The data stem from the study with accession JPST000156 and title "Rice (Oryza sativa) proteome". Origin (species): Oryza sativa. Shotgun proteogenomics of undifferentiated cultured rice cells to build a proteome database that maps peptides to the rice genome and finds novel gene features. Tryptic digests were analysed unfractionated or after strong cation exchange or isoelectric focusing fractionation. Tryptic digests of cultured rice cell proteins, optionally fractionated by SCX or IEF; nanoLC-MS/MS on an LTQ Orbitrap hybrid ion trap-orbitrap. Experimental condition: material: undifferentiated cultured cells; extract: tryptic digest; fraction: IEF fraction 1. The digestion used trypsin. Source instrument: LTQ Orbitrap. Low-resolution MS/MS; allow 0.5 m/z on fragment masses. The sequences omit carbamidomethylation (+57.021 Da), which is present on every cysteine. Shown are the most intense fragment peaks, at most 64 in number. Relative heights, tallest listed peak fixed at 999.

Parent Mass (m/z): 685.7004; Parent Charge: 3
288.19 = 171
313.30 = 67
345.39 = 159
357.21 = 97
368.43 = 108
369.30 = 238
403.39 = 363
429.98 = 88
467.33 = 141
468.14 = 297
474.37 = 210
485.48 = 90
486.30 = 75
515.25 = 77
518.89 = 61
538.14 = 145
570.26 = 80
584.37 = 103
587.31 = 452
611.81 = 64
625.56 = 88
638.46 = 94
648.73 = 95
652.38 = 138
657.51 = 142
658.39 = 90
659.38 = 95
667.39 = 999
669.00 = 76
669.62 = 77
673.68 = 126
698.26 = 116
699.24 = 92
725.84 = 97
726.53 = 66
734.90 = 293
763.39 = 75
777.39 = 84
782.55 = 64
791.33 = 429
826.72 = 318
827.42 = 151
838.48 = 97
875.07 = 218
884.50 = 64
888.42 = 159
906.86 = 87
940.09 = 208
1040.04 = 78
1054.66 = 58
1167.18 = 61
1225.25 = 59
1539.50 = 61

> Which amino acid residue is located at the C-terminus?
Arginine [R].

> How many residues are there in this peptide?
19 amino acid residues.

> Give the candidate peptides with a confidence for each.
DKIPAEVATEIETAIADLR, confident, 99%

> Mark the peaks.
288.19 [y2], 357.21 [b3], 403.39 [y3], 474.37 [y4], 518.89 [b10-H2O 2+], 570.26 [y5-NH3], 584.37 [b11 2+], 587.31 [y5], 648.73 [b12 2+], 658.39 [y6], 725.84 [b14-H2O 2+], 734.90 [b14 2+], 782.55 [b15-H2O 2+], 791.33 [b15 2+], 826.72 [b16 2+], 884.50 [b17 2+], 888.42 [y8], 906.86 [y17 2+], 1054.66 [b10]

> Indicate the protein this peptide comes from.
DnaK-type molecular chaperone (Os02g0774300, A0A0P0VQ36), residues 600 to 618.

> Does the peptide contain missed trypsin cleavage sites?
1, located after K2.

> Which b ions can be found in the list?
b3, b10, b11, b12, b14, b15, b16 and b17.